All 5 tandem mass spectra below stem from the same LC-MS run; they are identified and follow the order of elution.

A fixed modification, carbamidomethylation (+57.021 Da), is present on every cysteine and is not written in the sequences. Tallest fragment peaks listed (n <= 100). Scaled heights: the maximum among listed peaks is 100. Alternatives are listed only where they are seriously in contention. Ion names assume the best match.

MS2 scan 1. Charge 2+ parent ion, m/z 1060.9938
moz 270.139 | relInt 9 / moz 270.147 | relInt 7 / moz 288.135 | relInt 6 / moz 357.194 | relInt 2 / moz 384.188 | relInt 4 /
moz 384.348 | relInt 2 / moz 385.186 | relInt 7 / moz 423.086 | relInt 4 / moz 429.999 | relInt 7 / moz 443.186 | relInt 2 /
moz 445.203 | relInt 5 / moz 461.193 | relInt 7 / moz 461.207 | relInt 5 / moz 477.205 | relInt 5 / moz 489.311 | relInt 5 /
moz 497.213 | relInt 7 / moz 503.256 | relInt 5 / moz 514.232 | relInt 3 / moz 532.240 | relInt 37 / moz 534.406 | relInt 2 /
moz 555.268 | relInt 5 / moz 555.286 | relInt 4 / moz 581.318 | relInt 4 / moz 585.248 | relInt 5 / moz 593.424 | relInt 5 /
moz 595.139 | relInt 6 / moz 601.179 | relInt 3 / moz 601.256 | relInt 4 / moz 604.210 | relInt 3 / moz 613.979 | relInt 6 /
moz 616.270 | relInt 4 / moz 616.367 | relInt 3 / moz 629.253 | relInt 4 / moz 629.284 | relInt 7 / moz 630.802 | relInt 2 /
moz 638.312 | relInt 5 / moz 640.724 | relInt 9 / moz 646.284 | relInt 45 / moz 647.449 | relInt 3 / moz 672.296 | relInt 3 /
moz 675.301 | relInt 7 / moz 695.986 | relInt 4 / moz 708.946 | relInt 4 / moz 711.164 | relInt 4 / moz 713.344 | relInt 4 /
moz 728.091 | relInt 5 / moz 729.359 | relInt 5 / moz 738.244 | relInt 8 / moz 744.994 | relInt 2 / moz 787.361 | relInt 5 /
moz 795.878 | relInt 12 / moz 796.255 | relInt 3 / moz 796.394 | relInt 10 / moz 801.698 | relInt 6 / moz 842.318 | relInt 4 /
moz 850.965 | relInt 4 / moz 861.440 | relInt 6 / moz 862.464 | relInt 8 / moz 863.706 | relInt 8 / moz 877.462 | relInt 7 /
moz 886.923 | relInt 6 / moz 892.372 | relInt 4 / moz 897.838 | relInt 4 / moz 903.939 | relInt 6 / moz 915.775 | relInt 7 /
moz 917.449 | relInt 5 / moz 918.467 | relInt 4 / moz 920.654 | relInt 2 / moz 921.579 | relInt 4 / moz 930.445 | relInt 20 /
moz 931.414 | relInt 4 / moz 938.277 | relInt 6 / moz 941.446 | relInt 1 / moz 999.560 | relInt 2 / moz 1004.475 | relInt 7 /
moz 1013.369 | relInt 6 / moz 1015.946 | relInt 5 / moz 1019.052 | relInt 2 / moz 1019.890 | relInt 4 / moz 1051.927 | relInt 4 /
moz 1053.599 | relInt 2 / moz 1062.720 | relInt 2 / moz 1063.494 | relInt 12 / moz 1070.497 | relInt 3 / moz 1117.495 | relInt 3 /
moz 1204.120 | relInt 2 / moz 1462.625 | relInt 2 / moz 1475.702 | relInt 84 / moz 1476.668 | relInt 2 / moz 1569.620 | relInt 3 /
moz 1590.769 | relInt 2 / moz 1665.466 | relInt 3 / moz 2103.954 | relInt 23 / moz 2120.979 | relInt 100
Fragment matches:
616.367	y5
917.449	y8
1475.702	y13
461.207	b4
532.240	b5
646.284	b6
1117.495	b10
514.232	b5-H2O
629.253	b6-NH3
2120.979	precursor
270.147	PTA internal
384.188	PTAN internal
616.270	PPNYSG internal
Candidate peptides:
* FDPTANPPNYSGEDQVIEK: highly likely

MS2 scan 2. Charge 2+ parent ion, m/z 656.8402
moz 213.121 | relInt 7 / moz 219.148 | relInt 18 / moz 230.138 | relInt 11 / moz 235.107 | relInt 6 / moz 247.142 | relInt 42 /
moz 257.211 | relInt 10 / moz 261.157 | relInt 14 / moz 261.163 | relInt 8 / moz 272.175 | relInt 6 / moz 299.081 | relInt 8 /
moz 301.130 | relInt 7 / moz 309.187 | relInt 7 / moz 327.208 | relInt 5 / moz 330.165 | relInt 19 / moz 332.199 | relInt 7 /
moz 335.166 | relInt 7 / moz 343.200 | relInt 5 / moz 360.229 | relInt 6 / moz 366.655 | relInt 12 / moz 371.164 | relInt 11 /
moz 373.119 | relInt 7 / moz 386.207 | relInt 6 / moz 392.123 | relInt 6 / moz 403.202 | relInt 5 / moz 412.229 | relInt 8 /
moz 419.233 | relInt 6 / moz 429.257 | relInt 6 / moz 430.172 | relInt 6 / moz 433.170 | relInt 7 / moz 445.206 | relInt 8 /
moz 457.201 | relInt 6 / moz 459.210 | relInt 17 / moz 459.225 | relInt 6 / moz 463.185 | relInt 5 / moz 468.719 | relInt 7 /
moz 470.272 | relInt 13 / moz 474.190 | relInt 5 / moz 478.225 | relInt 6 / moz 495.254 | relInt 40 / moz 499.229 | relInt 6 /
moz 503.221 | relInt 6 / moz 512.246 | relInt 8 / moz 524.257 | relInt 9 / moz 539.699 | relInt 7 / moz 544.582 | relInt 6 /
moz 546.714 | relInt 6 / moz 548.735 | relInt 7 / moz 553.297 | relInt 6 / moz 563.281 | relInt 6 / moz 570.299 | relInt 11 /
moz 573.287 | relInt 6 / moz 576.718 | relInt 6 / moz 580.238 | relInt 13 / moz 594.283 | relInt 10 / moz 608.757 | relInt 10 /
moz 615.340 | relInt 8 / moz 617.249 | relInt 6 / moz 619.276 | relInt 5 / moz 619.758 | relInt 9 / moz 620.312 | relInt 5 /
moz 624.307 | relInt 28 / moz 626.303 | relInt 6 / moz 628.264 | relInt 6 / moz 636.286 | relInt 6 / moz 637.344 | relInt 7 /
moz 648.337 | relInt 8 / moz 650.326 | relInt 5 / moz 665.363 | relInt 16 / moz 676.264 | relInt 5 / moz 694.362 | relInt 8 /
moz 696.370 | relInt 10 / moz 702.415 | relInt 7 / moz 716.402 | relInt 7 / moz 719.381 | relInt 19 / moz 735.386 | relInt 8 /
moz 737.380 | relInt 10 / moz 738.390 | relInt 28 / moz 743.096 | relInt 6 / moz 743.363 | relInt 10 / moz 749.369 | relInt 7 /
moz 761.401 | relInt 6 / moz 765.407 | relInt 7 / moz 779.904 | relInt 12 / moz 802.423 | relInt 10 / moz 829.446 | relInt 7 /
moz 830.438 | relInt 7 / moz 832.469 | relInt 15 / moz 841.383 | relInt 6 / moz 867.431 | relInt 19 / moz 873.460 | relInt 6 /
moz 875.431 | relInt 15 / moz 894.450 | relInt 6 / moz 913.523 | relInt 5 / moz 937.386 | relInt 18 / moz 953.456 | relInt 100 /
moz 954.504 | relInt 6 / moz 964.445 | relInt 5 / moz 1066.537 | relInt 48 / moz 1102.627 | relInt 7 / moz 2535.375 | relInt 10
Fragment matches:
261.157	y2
332.199	y3
495.254	y4
624.307	y5
737.380	y6
953.456	y8
1066.537	y9
247.142	b2
360.229	b3
478.225	y4-NH3
719.381	y6-H2O
468.719	y8-NH3^2
429.257	b4-H2O
219.148	a2
648.337	precursor-NH3^2
330.165	LSE internal
459.210	SEIE internal
Candidate peptides:
* VFLSEIEYANK: almost certain

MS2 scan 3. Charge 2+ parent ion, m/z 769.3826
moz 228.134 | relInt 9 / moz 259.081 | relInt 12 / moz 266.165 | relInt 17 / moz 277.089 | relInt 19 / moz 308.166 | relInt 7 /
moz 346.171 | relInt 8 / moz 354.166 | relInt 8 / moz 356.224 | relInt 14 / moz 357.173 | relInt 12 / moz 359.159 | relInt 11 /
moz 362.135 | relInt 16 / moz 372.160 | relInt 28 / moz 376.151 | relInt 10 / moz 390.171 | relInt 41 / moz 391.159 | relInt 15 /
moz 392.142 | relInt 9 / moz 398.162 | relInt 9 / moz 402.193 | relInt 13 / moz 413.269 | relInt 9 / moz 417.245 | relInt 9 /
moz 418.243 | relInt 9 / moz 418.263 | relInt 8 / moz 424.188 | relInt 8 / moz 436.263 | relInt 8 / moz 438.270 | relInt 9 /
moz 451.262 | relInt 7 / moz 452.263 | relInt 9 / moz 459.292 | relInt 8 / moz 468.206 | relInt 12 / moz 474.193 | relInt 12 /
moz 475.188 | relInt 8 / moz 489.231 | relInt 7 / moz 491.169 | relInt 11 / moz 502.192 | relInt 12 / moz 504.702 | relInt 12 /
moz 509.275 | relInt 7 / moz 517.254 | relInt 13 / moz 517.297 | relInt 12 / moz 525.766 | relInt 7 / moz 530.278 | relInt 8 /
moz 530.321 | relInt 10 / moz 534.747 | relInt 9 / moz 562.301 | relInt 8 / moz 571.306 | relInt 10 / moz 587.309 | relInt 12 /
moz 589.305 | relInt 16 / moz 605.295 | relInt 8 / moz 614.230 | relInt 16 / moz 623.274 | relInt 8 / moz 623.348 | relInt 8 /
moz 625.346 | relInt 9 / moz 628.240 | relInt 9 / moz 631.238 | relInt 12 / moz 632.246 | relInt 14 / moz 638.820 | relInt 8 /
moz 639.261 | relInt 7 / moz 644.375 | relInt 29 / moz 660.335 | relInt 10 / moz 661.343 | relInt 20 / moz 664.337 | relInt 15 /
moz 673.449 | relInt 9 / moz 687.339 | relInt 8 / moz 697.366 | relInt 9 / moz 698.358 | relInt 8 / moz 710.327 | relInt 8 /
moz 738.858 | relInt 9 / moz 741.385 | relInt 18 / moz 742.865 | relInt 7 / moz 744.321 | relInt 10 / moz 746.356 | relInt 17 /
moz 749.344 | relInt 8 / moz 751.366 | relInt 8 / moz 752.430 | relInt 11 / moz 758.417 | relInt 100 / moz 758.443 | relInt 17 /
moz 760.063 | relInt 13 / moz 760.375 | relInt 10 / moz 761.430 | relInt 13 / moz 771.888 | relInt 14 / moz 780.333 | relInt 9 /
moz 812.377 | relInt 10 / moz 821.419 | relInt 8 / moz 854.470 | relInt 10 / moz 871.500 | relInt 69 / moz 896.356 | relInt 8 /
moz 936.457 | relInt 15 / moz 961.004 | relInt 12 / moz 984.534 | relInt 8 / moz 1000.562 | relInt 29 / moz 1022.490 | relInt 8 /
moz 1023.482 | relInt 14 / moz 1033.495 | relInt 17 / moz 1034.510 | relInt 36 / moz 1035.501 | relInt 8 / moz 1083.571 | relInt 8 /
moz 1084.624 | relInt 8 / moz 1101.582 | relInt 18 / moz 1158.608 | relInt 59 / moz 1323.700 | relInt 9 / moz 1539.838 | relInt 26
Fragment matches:
417.245	y3
530.321	y4
644.375	y5
758.417	y6
871.500	y7
1101.582	y9
1158.608	y10
661.343	y11^2
780.333	b7
741.385	y6-NH3
854.470	y7-NH3
1083.571	y9-H2O
571.306	y10-NH3^2
362.135	b3-H2O
760.375	precursor-H2O^2
357.173	EIN internal
Candidate peptides:
* ESYGTEINNLLER: almost certain
Looks chimeric with: EM[+15.9949]LLPDGTPDYLR, 2+, precursor 768.37. Ions: b3 390.171, y3 451.262, y7 821.419, y9 1033.495

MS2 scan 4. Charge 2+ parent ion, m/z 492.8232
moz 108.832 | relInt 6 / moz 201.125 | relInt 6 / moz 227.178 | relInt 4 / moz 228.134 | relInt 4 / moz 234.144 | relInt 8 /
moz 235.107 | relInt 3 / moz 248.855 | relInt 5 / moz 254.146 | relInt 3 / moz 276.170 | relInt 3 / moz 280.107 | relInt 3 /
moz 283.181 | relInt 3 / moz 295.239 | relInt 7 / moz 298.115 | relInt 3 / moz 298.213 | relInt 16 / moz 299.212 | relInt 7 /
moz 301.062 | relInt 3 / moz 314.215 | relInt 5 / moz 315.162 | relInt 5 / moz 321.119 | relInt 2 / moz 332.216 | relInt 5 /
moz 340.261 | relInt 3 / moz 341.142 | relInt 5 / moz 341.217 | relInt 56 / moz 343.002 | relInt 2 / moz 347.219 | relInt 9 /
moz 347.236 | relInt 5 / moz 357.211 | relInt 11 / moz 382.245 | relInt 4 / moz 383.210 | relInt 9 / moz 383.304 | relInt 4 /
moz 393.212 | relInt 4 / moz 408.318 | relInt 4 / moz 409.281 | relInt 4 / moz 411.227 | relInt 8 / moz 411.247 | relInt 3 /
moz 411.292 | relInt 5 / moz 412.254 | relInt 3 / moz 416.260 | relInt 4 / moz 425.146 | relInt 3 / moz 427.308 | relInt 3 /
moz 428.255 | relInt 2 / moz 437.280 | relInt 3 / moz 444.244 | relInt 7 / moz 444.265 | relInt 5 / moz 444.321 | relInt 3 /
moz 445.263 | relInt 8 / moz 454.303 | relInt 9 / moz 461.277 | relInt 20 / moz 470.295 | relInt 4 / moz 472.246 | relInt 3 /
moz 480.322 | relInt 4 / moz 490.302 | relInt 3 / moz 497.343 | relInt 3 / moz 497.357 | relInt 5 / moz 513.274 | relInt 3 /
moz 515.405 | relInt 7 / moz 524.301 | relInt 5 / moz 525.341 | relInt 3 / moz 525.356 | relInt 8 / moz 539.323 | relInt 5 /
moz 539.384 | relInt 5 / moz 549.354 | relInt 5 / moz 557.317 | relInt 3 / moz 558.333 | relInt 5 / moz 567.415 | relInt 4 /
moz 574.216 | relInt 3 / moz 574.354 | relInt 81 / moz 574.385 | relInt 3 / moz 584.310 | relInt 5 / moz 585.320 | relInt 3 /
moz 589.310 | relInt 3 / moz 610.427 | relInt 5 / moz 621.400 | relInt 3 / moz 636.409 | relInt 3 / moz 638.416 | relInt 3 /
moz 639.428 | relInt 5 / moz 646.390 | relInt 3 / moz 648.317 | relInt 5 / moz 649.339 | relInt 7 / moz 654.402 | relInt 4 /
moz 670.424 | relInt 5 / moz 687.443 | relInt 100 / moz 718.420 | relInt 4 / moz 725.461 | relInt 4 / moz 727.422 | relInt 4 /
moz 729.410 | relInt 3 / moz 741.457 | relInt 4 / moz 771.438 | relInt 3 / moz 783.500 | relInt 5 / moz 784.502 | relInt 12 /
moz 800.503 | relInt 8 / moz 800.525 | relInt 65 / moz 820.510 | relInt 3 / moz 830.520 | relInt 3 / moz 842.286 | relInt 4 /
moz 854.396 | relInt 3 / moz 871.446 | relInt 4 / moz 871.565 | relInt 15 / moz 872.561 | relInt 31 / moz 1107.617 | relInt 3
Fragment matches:
234.144	y2
461.277	y4
574.354	y5
687.443	y6
800.525	y7
871.565	y8
298.213	b3
411.292	b4
638.416	b6
444.244	y4-NH3
670.424	y6-NH3
783.500	y7-NH3
621.400	b6-NH3
383.304	a4
610.427	a6
201.125	LS internal
228.134	LN internal
340.261	LLL internal
341.217	LLN internal
454.303	LLLN internal
Candidate peptides:
* LALLLNLSK: almost certain

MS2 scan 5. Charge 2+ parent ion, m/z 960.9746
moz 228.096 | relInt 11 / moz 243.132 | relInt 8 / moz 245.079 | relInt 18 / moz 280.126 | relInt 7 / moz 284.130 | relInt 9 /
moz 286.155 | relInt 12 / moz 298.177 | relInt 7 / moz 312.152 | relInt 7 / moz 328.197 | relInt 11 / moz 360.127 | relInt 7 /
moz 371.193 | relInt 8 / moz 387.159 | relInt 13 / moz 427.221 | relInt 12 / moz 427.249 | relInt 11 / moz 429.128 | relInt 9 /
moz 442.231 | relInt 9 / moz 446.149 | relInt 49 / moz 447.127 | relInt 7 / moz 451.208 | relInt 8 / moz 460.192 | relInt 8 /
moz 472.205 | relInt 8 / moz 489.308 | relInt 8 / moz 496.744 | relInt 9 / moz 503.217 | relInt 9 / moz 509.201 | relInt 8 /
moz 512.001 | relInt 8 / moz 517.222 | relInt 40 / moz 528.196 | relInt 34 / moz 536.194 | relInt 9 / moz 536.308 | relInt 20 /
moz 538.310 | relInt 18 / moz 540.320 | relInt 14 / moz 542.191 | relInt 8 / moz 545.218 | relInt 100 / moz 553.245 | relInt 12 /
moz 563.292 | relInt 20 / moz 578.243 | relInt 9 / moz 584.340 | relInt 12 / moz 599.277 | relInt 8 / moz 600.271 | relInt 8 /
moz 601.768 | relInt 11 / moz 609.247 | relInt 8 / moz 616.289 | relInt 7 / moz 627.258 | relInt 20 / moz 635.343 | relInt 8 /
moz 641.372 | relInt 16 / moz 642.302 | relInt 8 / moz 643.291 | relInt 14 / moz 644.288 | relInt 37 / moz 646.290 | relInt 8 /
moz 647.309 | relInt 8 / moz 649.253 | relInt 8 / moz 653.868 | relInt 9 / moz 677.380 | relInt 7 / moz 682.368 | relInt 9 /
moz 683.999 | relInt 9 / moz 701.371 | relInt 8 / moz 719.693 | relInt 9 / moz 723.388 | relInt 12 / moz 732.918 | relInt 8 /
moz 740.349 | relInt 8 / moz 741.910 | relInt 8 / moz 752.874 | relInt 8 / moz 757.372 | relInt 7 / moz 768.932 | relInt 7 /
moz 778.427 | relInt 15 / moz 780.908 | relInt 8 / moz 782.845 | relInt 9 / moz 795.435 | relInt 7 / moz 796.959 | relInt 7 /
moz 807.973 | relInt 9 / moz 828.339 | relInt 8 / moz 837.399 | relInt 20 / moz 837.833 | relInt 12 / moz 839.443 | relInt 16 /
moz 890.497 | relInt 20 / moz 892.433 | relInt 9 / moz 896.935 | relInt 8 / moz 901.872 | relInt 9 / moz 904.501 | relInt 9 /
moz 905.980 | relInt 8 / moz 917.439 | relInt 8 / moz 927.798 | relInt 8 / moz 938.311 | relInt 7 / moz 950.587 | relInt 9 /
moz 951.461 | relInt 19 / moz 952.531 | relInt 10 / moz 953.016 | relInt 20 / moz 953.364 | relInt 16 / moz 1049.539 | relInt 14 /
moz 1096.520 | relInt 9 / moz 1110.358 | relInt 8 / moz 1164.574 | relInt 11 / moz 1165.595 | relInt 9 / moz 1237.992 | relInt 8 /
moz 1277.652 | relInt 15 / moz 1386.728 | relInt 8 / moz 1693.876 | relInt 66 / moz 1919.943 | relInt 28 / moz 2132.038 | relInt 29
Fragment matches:
536.308	y4
837.399	y7
1049.539	y9
1164.574	y10
1277.652	y11
795.435	y14^2
446.149	b4
545.218	b5
644.288	b6
757.372	b7
429.128	b4-NH3
528.196	b5-NH3
627.258	b6-NH3
740.349	b7-NH3
517.222	a5
616.289	a6
442.231	ENVV internal
Candidate peptides:
* SDENVVIDVLDGELEFK: almost certain

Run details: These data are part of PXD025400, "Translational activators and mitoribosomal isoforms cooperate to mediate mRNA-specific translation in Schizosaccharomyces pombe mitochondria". Organism of origin: Schizosaccharomyces pombe 927. Anti-cMyc immunoprecipitation from mitochondria (Mg2+), short SDS-PAGE migration, Coomassie staining, in-gel trypsin digestion; nanoElute C18 Aurora column 100 min gradient, timsTOF Pro PASEF DDA, m/z 100-1700. Sample details: material: mitochondria; extract: anti-cMyc immunoprecipitate. The digest was prepared with trypsin. Acquisition was done on timsTOF Pro.